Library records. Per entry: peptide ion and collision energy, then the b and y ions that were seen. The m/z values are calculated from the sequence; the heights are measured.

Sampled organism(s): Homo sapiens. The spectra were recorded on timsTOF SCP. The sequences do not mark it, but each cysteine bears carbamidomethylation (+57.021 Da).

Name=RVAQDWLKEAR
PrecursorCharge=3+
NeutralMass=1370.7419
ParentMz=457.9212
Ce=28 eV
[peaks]
246.1561	44.1 <y2+>
256.1768	33.8 <b2+>
308.6925	37.5 <y5++>
327.2139	55.1 <b3+>
375.1987	57.4 <y3+>
401.7321	66.2 <y6++>
455.2725	31.6 <b4+>
499.2825	61.8 <b8++>
503.2936	100.0 <y4+>
523.2749	53.7 <y8++>
558.7935	28.7 <y9++>
570.2994	48.5 <b5+>
616.3777	92.6 <y5+>
756.3787	25.0 <b6+>
802.4570	28.7 <y6+>
869.4628	36.0 <b7+>
1215.6481	29.4 <y10+>
$$$$

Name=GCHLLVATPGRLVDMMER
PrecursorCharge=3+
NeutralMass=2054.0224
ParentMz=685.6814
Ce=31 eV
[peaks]
355.1183	81.7 <b3+>
435.2020	14.1 <y3+>
468.2024	71.8 <b4+>
566.2425	57.8 <y4+>
581.2864	74.7 <b5+>
602.3022	84.5 <y10++>
652.8261	80.3 <y11++>
680.3549	57.8 <b6+>
681.2695	100.0 <y5+>
688.3447	85.9 <y12++>
737.8789	100.0 <y13++>
745.4008	69.0 <b14++>
751.3920	36.6 <b7+>
780.3379	49.3 <y6+>
794.4209	59.1 <y14++>
810.9211	83.1 <b15++>
850.9630	76.1 <y15++>
893.4219	76.1 <y7+>
919.4924	26.8 <y16++>
$$$$

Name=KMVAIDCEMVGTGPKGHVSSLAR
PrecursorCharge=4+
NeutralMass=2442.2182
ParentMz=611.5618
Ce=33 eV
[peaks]
359.2112	24.5 <b3+>
385.2194	46.0 <y7++>
430.2483	33.7 <b4+>
446.2722	41.7 <y4+>
526.3040	55.2 <y10++>
533.3042	61.3 <y5+>
543.3323	13.5 <b5+>
554.8147	39.9 <y11++>
605.3386	17.2 <y12++>
632.3726	48.5 <y6+>
633.8493	100.0 <y13++>
658.3593	38.6 <b6+>
683.3835	66.9 <y14++>
748.9037	34.4 <y15++>
769.4315	17.2 <y7+>
818.3899	37.4 <b7+>
826.4530	30.7 <y8+>
947.4325	11.0 <b8+>
954.5479	33.7 <y9+>
1078.4730	11.7 <b9+>
1099.5420	19.0 <b21++>
$$$$

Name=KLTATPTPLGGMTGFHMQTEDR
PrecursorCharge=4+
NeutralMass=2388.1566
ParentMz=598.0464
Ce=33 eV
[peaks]
242.1863	34.3 <b2+>
258.1630	37.0 <b5++>
290.1459	30.4 <y2+>
306.6894	32.6 <b6++>
343.2340	13.3 <b3+>
390.1713	56.9 <y6++>
405.7396	53.0 <b8++>
414.2711	15.5 <b4+>
419.1885	20.4 <y3+>
458.7007	23.8 <y7++>
515.3188	52.0 <b5+>
520.2361	25.4 <y4+>
532.2349	72.4 <y8++>
560.7457	58.0 <y9++>
611.2695	35.4 <y10++>
612.3715	12.2 <b6+>
648.2947	85.6 <y5+>
676.7897	13.8 <y11++>
705.3005	42.5 <y12++>
713.4192	44.8 <b7+>
733.8112	100.0 <y13++>
779.3352	22.7 <y6+>
790.3532	22.7 <y14++>
838.8796	39.8 <y15++>
871.4418	23.8 <b17++>
889.4034	33.7 <y16++>
916.3942	35.9 <y7+>
1063.4625	16.6 <y8+>
1120.4840	23.2 <y9+>
1131.0381	5.0 <y21++>
1221.5317	17.7 <y10+>
$$$$